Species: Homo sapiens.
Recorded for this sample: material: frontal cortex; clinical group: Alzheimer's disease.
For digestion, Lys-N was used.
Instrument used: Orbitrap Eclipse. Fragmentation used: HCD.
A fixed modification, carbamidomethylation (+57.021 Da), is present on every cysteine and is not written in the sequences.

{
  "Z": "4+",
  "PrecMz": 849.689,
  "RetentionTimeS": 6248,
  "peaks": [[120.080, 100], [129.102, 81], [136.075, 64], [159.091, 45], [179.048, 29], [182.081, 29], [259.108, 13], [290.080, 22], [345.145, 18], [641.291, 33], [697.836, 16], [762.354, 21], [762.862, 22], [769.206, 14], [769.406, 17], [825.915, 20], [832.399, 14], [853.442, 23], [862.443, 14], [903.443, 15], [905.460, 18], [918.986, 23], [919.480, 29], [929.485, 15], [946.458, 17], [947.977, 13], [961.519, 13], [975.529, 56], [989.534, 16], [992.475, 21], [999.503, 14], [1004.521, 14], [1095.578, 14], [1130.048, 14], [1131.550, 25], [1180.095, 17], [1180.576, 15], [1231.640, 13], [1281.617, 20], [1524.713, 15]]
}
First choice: KLICCDILDVLDKHLIPAANTGESKVFYY - probable, 90%
Theoretical neutral mass: 3394.7305 Da
Matched intensity: 45%
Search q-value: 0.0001
Order not shown by the fragments: K1-I7, L8-D9, V10-K13, P17-T21, G22-F27
Peak annotations:
- 120.080: imm(F)
- 136.075: imm(Y)
- 182.081: y1
- 345.145: y2
- 853.442: b14-H2O++
- 862.443: b14++
- 903.443: b7
- 905.460: y16++
- 918.986: b15++
- 919.480: b15++ iso1
- 975.529: b16++
- 992.475: y8
- 999.503: b8-NH3
- 1131.550: b9